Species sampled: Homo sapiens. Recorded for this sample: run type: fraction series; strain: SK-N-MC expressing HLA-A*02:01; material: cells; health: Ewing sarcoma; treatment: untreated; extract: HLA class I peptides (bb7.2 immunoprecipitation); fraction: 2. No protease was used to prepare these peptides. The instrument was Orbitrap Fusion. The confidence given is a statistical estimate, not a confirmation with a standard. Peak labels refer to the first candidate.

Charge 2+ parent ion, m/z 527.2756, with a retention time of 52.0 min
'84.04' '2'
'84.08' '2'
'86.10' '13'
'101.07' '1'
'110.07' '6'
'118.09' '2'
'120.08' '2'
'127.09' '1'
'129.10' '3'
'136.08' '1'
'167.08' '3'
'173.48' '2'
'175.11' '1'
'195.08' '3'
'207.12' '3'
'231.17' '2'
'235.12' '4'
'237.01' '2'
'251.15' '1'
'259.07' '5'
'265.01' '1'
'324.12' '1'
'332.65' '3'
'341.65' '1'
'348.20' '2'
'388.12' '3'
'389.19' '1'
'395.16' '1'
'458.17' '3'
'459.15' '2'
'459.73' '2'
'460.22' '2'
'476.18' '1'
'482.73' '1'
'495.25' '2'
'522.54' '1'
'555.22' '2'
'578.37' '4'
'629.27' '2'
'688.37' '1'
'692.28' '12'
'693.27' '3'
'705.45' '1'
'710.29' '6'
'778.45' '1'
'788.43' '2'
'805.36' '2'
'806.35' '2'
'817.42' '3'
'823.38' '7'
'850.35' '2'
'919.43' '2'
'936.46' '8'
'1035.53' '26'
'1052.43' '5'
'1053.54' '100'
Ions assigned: [(1053.54, "prec+"), (86.10, "L/I immonium"), (692.28, "b6-H2O+"), (936.46, "b8+"), (823.38, "b7+"), (710.29, "b6+"), (110.07, "H immonium"), (259.07, "b2-NH3+"), (578.37, "y5+"), (388.12, "b3-NH3+"), (458.17, "b4-H2O+"), (693.27, "b6-NH3+"), (806.35, "b7-NH3+"), (805.36, "b7-H2O+"), (555.22, "b5-H2O+"), (919.43, "b8-NH3+"), (459.15, "b4-NH3+"), (460.22, "b8-NH3++"), (84.04, "E-H2O immonium"), (118.09, "y1+"), (231.17, "y2+"), (459.73, "b8-H2O++"), (348.20, "int. PHI"), (476.18, "b4+"), (778.45, "y7+"), (101.07, "a1+")]
Possible identities:
1) QM(ox)EAPHIIV - 0.99
Elemental formula: C46H76N12O14S; Calculated monoisotopic mass: 1052.5325 Da; Precursor mass error: +4.0 ppm; Protein's organism: Homo sapiens; Measured neutral mass: 1052.537 Da; Order taken from the database: Q1-M2, E3-A4, P5-H6